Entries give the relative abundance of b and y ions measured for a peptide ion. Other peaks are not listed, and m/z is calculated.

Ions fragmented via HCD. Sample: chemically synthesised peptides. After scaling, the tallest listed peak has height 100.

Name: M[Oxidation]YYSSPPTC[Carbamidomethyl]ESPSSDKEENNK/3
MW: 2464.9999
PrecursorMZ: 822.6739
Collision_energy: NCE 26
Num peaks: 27
261.156 1 y2
311.106 25 b2
375.199 2 y3
381.193 1 y6²⁺
474.169 29 b3
504.241 2 y4
561.201 4 b4
574.265 6 y10²⁺
617.781 4 y11²⁺
633.284 2 y5
648.233 2 b5
761.379 3 y6
762.318 3 y13²⁺
812.841 1 y14²⁺
861.368 10 y15²⁺
909.894 100 y16²⁺
943.387 1 b8
953.410 20 y17²⁺
963.438 1 y8
996.926 31 y18²⁺
1078.458 28 y19²⁺
1147.523 10 y10
1159.990 2 y20²⁺
1234.555 5 y11
1363.597 1 y12
1523.628 1 y13
1721.728 3 y15

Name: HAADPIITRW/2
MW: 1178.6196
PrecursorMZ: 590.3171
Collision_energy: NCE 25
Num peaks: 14
205.097 7 y1
209.103 67 b2
280.140 10 b3
395.167 66 b4
462.246 4 y3
488.272 9 b9²⁺
575.330 3 y4
605.304 3 b6
688.414 2 y5
718.388 3 b7
785.467 100 y6
900.494 18 y7
971.531 68 y8
1042.568 35 y9

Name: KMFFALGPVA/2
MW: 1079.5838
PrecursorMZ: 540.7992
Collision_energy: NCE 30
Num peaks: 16
189.123 3 y2
260.143 2 b2
286.176 13 y3
343.198 13 y4
369.704 6 b6²⁺
398.215 13 b7²⁺
407.211 4 b3
446.741 3 b8²⁺
456.282 3 y5
527.319 2 y6
554.280 4 b4
625.317 15 b5
738.401 16 b6
795.422 100 b7
892.475 1 b8
991.543 6 b9

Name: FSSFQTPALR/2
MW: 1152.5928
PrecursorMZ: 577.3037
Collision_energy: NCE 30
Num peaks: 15
175.119 16 y1
235.108 42 b2
288.203 3 y2
322.140 10 b3
343.203 5 y6²⁺
359.240 2 y3
416.737 3 y7²⁺
456.293 90 y4
460.253 2 y8²⁺
557.341 96 y5
597.267 3 b5
685.399 100 y6
832.468 46 y7
919.500 93 y8
1006.532 45 y9

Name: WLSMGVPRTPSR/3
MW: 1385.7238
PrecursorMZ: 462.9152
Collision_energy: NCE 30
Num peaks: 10
175.119 5 y1
300.171 3 b2
357.206 3 y6²⁺
406.741 1 y7²⁺
435.251 11 y8²⁺
460.251 2 y4
500.771 9 y9²⁺
544.287 100 y10²⁺
600.830 41 y11²⁺
713.405 2 y6

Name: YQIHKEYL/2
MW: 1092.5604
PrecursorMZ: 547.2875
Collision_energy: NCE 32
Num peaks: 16
132.102 21 y1
292.129 100 b2
295.165 25 y2
345.184 5 y5²⁺
400.208 15 b6²⁺
401.727 10 y6²⁺
405.213 10 b3
465.756 4 y7²⁺
481.740 15 b7²⁺
542.272 9 b4
552.303 42 y4
670.367 16 b5
689.362 59 y5
799.410 32 b6
802.446 38 y6
962.473 6 b7

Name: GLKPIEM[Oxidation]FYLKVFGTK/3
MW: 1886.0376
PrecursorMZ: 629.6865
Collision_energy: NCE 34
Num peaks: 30
147.113 19 y1
171.113 6 b2
248.160 9 y2
299.208 3 b3
305.182 22 y3
393.215 4 b7²⁺
396.261 3 b4
396.753 3 y7²⁺
452.250 37 y4
478.284 4 y8²⁺
509.345 2 b5
551.319 31 y5
551.818 4 y9²⁺
625.336 7 y10²⁺
638.387 6 b6
679.414 30 y6
689.857 20 y11²⁺
746.399 9 y12²⁺
785.423 8 b7
792.498 33 y7
794.926 100 y13²⁺
858.973 9 y14²⁺
932.491 7 b8
955.561 23 y8
1095.554 2 b9
1102.630 19 y9
1208.638 2 b10
1249.665 6 y10
1378.708 11 y11
1491.792 1 y12